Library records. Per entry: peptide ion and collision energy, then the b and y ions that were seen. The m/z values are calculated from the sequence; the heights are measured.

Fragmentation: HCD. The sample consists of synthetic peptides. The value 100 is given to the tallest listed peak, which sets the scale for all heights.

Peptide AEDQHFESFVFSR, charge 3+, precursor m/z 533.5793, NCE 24
201.087 29 b2
205.113 2 y3^2+
254.648 9 y4^2+
262.151 7 y2
316.114 4 b3
328.182 5 y5^2+
371.698 3 y6^2+
409.219 65 y3
429.175 8 b7^2+
472.691 5 b8^2+
508.288 45 y4
509.753 1 y8^2+
546.225 6 b9^2+
578.283 11 y9^2+
581.231 2 b5
595.759 4 b10^2+
642.312 7 y10^2+
655.356 12 y5
699.826 100 y11^2+
728.300 2 b6
742.388 17 y6
764.347 22 y12^2+
857.342 8 b7
871.431 6 y7
944.374 11 b8
1018.499 4 y8
1091.443 12 b9
1155.558 1 y9
1190.511 2 b10

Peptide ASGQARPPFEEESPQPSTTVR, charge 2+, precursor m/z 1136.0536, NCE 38
159.076 15 b2
175.119 83 y1
274.187 11 y2
344.156 27 b4
375.235 14 y3
415.194 19 b5
476.283 9 y4
571.295 100 b6
660.367 36 y6
693.818 8 b13^2+
850.910 59 y15^2+
885.479 42 y8
912.469 8 b9
964.479 7 y17^2+
972.511 55 y9
1041.511 35 b10
1101.553 27 y10
1170.554 17 b11
1230.596 24 y11
1299.596 43 b12
1359.639 17 y12
1386.628 28 b13
1603.760 17 y14
1611.740 36 b15
1700.813 81 y15

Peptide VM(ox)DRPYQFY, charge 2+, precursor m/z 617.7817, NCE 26
182.081 33 y1
247.111 5 b2
329.150 53 y2
362.138 2 b3
389.681 3 b6^2+
453.711 75 b7^2+
457.208 4 y3
518.239 13 b4
527.245 34 b8^2+
615.292 1 b5
717.324 3 y5
778.355 23 b6
873.425 3 y6
906.414 100 b7
988.452 17 y7
1053.482 25 b8
1135.488 7 y8

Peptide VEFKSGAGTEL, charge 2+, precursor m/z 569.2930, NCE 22
132.102 11 y1
229.118 77 b2
261.145 10 y2
362.192 2 y3
376.187 8 b3
419.214 3 y4
439.224 4 b9^2+
455.237 9 y9^2+
490.251 3 y5
503.746 42 b10^2+
519.759 3 y10^2+
547.272 2 y6
591.314 2 b5
634.304 8 y7
648.335 2 b6
719.372 7 b7
762.399 12 y8
776.394 5 b8
877.441 21 b9
909.468 100 y9
1006.484 22 b10
1038.510 15 y10

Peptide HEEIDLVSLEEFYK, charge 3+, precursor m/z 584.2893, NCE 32
147.113 8 y1
267.109 15 b2
310.176 19 y2
312.635 2 b5^2+
369.177 2 b6^2+
396.151 11 b3
414.711 2 y6^2+
418.711 1 b7^2+
457.245 16 y3
462.227 3 b8^2+
507.761 1 y8^2+
509.235 13 b4
586.287 18 y4
624.262 100 b5
715.330 44 y5
737.346 94 b6
828.414 21 y6
836.415 11 b7
915.446 84 y7
923.447 5 b8
1014.514 8 y8
1036.531 1 b9
1127.598 1 y9
1294.616 1 b11

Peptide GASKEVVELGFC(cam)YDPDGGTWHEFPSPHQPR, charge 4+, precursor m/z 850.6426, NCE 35
129.066 3 b2
175.119 27 y1
272.172 34 y2
344.193 8 b4
400.230 11 y3
473.230 10 y11^3+
473.235 10 b5
537.289 7 y4
572.304 27 b6
616.302 12 y10^2+
634.342 33 y5
671.372 14 b7
709.342 5 y11^2+
721.374 7 y6
800.415 27 b8
816.887 17 y14^2+
818.427 100 y7
874.400 8 y15^2+
913.499 6 b9
922.927 33 y16^2+
965.495 62 y8
970.520 24 b10
1094.538 43 y9
1117.589 5 b11
1231.597 26 y10
1417.676 5 y11
1632.767 5 y14

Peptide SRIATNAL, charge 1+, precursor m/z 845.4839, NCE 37
132.102 4 y1
203.139 19 y2
244.140 100 b2
317.182 10 y3
357.224 21 b3
418.230 7 y4
428.262 22 b4
489.267 5 y5
529.309 12 b5
602.351 3 y6
643.352 48 b6
714.389 25 b7
758.452 9 y7

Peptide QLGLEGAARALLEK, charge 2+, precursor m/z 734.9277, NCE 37
147.113 27 y1
242.150 36 b2
276.155 17 y2
299.171 21 b3
389.239 14 y3
412.255 3 b4
464.782 3 y9^2+
502.324 5 y4
529.304 6 y10^2+
541.298 2 b5
573.361 5 y5
585.846 5 y11^2+
614.356 10 y12^2+
661.875 13 b13^2+
670.898 6 y13^2+
729.462 7 y6
871.536 11 y8
896.495 2 b9
928.557 84 y9
967.532 3 b10
1057.600 66 y10
1080.616 7 b11
1170.684 14 y11
1193.700 6 b12
1227.706 100 y12
1322.743 8 b13
1340.790 7 y13

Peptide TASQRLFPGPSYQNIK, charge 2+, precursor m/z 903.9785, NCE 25
147.113 3 y1
260.197 6 y2
374.240 12 y3
502.298 4 y4
544.284 4 b5
657.368 16 b6
665.362 4 y5
774.384 18 b14^2+
804.436 100 b7
817.936 11 y14^2+
830.926 40 b15^2+
906.468 4 y8
958.510 6 b9
1003.521 56 y9
1150.589 13 y10
1305.659 11 b12
1433.717 12 b13

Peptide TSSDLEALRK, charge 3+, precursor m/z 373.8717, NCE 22
147.113 2 y1
189.087 18 b2
208.653 1 y3^2+
244.171 8 y4^2+
276.119 1 b3
303.214 3 y2
308.692 2 y5^2+
365.235 20 y6^2+
391.146 3 b4
416.298 6 y3
422.748 12 y7^2+
466.264 99 y8^2+
487.335 19 y4
509.780 100 y9^2+
616.378 12 y5
729.462 4 y6
844.489 2 y7
931.521 1 y8